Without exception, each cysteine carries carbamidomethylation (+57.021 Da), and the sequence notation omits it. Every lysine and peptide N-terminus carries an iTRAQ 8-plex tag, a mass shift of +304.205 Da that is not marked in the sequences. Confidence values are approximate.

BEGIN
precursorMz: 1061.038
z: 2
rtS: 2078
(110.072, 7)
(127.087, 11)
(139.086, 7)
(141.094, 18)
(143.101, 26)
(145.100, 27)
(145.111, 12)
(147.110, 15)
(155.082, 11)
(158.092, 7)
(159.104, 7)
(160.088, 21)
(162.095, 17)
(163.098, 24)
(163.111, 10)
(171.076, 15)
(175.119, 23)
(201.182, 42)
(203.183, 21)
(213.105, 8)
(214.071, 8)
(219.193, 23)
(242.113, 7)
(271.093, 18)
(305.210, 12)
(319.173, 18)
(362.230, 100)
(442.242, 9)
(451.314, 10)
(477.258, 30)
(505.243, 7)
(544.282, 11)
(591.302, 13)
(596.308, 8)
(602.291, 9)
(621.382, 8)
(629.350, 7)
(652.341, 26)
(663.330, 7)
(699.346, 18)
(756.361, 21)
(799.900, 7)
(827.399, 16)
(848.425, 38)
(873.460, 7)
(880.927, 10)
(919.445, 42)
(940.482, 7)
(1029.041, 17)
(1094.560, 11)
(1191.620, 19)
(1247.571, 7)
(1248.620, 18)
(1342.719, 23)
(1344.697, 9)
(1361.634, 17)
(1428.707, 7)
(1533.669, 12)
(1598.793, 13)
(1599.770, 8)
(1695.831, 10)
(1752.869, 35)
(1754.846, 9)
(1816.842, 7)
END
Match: GPP(ox)GPM(ox)GPPGLAGPPGESGR
Confidence: 50%
Not ruled out: GPP(ox)GP(ox)MGPPGLAGPPGESGR - 15%; other - 35%
Precursor neutral mass: 2120.061 Da
Annotation (top candidate): 158.092 -> y1-17, 175.119 -> y1, 319.173 -> y3, 362.230 -> b1, 505.243 -> y5, 596.308 -> y13^2, 602.291 -> y6, 629.350 -> b4, 699.346 -> y7, 756.361 -> y8, 827.399 -> y9, 873.460 -> b6, 940.482 -> y10, 1029.041 -> prec-64^2, 1094.560 -> y12, 1191.620 -> y13, 1248.620 -> y14, 1598.793 -> y18-64

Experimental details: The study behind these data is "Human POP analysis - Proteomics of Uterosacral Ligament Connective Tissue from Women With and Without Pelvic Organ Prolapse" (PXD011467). Derived from Homo sapiens. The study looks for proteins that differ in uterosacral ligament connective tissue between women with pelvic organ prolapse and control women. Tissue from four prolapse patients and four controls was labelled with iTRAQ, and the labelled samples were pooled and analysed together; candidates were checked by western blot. Experimental condition: material: uterosacral ligament connective tissue. Proteolysis was carried out with trypsin. MS/MS acquired on Q Exactive.